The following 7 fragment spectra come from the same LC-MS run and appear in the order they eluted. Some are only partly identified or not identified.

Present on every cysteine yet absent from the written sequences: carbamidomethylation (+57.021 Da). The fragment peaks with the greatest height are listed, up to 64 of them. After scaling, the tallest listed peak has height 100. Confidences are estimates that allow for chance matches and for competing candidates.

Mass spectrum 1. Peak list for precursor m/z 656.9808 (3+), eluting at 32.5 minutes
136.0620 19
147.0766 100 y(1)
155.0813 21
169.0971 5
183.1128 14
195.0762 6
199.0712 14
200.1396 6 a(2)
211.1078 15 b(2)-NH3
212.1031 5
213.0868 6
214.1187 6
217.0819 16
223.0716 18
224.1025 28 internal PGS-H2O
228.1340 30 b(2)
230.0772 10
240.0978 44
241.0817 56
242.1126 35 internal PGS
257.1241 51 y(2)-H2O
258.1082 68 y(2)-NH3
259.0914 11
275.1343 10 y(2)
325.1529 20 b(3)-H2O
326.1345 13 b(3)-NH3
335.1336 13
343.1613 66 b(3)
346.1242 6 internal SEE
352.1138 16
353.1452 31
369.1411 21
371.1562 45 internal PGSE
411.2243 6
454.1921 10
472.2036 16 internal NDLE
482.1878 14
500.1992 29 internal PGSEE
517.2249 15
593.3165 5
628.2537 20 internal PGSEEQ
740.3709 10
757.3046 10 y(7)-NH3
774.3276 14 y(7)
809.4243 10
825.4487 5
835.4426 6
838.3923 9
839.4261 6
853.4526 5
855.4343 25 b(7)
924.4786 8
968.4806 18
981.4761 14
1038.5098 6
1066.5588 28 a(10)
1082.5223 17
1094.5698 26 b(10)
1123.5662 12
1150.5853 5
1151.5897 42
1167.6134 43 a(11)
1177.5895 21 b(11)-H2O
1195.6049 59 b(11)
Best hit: LNDLENRPAATPGSEEQQ
Chance of being right: 0.90
Alternative assignments: none found
Matched intensity: 58%

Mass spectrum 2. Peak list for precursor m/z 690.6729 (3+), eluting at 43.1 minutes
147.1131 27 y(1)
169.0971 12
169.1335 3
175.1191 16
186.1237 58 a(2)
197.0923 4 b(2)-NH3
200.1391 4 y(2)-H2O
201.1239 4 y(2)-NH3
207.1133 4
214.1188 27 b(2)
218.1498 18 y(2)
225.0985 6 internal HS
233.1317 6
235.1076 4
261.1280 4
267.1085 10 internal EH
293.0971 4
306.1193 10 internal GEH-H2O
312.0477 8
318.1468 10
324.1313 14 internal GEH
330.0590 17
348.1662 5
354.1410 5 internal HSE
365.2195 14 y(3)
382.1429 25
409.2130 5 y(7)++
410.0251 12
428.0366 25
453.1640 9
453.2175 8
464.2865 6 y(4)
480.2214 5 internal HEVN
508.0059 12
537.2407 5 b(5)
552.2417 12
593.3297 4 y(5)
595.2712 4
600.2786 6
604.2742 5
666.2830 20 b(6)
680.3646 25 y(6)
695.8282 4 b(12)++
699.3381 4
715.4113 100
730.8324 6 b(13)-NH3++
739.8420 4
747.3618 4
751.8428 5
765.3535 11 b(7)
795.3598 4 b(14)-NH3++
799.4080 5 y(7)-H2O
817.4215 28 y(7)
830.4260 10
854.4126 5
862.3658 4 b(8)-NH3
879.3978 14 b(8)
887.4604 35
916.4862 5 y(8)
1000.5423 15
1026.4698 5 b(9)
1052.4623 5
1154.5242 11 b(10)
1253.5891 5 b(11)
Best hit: NVGEHEVNFQVHSEVFAK
Chance of being right: 0.99
Alternative assignments: none found
Matched intensity: 48%
Protein's organism: Klebsiella pneumoniae
Probably co-isolated: YAM(+15.99)IGDPTGALTR, charge 2, m/z 691.34; its peaks: y(1) 175.1191, b(2) 235.1076, b(3) 382.1429, y(7) 715.4113, y(9) 887.4604, y(10) 1000.5423

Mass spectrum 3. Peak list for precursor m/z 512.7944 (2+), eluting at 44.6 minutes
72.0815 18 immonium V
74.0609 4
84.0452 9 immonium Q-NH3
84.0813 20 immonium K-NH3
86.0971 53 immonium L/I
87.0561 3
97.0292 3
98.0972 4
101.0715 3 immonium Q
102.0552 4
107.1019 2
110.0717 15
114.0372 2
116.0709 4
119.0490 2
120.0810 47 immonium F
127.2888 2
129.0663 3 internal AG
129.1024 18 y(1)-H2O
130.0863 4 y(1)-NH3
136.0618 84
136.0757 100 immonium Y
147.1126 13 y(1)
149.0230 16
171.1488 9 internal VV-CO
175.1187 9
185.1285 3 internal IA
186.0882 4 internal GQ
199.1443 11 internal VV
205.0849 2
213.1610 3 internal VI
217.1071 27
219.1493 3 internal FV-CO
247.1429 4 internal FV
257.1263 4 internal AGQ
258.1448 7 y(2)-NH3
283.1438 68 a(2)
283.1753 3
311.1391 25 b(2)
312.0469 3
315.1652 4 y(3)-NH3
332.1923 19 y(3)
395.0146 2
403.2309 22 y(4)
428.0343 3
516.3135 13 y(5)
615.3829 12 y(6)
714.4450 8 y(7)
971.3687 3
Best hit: YFVVIAGQK
Chance of being right: 0.99
Alternative assignments: none found
Matched intensity: 72%

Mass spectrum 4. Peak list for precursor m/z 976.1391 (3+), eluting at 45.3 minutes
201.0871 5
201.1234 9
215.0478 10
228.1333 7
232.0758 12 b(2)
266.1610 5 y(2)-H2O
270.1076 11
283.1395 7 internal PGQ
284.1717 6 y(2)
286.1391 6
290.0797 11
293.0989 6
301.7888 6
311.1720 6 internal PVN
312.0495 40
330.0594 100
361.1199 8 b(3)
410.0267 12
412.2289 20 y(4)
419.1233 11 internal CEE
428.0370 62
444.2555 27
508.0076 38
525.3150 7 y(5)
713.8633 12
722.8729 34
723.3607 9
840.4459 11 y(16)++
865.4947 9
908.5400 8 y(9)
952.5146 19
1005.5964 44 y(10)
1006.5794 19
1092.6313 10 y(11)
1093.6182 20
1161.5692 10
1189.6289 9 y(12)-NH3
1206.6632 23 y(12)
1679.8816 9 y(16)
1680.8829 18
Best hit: ACEESAEGQVVSPVNYNSPGQVVIAGHK
Chance of being right: 0.90
Alternative assignments: none found
Matched intensity: 28%

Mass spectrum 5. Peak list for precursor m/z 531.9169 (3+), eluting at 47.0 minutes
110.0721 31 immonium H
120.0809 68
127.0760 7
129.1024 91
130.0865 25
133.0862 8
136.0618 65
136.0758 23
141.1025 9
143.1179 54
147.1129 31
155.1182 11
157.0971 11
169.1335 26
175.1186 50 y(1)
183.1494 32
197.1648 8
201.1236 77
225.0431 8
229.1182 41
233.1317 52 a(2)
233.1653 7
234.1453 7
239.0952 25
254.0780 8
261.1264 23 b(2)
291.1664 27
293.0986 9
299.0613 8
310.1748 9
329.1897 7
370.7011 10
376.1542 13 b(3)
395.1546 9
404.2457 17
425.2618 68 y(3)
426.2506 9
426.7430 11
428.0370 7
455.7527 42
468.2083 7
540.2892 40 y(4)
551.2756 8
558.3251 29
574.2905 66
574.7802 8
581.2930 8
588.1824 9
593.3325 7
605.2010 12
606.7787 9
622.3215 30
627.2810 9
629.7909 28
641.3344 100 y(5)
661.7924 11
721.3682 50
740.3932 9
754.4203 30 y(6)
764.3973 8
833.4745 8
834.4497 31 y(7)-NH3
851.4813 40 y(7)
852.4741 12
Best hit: M(+15.99)IDS(+79.97)SLPLTDIHR
Chance of being right: 0.60
Alternative assignments: M(+15.99)IDSS(+79.97)LPLTDIHR, probability 0.35
Positional isomers that this scan does not fully resolve.
Protein's organism: Klebsiella pneumoniae

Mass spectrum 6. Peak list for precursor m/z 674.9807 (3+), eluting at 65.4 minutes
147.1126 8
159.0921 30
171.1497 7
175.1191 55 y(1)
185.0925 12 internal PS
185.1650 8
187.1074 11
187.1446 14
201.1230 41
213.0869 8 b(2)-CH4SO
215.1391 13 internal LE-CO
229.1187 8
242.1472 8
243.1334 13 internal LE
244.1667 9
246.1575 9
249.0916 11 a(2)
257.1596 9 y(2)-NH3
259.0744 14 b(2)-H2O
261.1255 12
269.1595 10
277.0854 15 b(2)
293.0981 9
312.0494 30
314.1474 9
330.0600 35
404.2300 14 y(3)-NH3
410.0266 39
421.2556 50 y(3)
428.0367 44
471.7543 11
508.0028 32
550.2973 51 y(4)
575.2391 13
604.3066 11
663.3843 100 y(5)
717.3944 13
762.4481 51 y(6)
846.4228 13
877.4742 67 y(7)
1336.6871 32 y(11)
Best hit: M(+15.99)ET(+79.97)TKPSFQDVLEFVR
Chance of being right: 0.55
Alternative assignments: M(+15.99)ETT(+79.97)KPSFQDVLEFVR, probability 0.35; M(+15.99)ETTKPS(+79.97)FQDVLEFVR, probability 0.10
Positional isomers that this scan does not fully resolve.
Protein's organism: Klebsiella pneumoniae

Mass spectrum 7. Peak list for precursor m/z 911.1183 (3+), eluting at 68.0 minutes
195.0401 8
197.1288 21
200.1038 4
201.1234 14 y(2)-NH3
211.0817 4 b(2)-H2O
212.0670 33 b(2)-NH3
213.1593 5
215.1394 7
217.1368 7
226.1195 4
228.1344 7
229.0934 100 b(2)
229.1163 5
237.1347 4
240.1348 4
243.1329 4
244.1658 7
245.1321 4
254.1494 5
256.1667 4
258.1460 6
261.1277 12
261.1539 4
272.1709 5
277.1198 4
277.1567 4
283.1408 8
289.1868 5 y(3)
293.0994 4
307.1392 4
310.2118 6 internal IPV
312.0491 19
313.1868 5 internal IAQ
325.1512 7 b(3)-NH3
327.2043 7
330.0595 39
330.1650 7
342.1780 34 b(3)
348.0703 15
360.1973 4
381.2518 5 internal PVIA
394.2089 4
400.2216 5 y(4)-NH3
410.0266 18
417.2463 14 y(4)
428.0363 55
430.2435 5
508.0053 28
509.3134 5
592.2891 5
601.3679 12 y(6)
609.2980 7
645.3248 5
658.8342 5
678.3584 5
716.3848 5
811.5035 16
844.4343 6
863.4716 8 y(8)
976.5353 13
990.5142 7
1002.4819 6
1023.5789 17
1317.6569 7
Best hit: NNIPVIAQHTGADSAS(+79.97)VIFDAIQAAK
Chance of being right: 0.50
Alternative assignments: NNIPVIAQHTGADS(+79.97)ASVIFDAIQAAK, probability 0.30; NNIPVIAQHT(+79.97)GADSASVIFDAIQAAK, probability 0.05
Positional isomers that this scan does not fully resolve.

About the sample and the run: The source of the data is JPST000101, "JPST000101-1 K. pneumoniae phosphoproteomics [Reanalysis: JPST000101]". Taxonomy: Klebsiella pneumoniae. Phosphoproteomics of bacteria using a phosphopeptide enrichment protocol designed to identify over 1000 phosphopeptides from a single bacterial sample, used to define serine/threonine phosphorylation motifs. Sample conditions: extract: phosphopeptide enrichment. Proteins were subjected to digestion with trypsin. The instrument was TripleTOF 5600.